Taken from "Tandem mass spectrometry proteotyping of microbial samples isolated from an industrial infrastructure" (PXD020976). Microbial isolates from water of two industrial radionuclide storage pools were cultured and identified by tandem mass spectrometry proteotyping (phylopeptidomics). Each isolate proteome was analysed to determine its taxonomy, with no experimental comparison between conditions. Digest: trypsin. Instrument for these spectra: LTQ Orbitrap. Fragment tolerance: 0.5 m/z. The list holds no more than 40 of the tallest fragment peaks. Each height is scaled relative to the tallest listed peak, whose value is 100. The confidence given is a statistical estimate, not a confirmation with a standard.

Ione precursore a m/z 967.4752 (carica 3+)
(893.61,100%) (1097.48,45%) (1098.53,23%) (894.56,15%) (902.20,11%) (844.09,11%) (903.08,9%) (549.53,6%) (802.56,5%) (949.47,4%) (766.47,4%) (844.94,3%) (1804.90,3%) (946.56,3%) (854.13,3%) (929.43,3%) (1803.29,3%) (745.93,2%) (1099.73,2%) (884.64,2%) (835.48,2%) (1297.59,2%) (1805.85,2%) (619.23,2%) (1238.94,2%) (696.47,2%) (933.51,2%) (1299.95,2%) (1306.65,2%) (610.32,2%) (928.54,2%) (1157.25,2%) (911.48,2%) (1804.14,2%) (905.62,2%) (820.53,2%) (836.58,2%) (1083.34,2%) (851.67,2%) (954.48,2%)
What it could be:
  ETAEAYLGGTVNNAVITVPAYFNDSQR (confidence 90%)
Modifications: none
Formula: C127H194N34O44
Precursor mass error: +1.7 ppm
Matched intensity: 74%
Source protein: Heat shock protein 70 (LEL_06357, A0A168GMA8)
Residues: 131-157
Observed mass: 2899.404 Da
Peaks accounted for: y9++ at 549.53, y5+ at 619.23, b14++ at 696.47, b15++ at 745.93, y6+ at 766.47, b16++ at 802.56, b8+ at 835.48, b8+ isotope at 836.58, b17-H2O++ at 844.09, b18-H2O++ at 893.61, b18++ at 902.20, y7+ at 929.43, y9+ at 1097.48, y9+ isotope at 1098.53, y11+ at 1297.59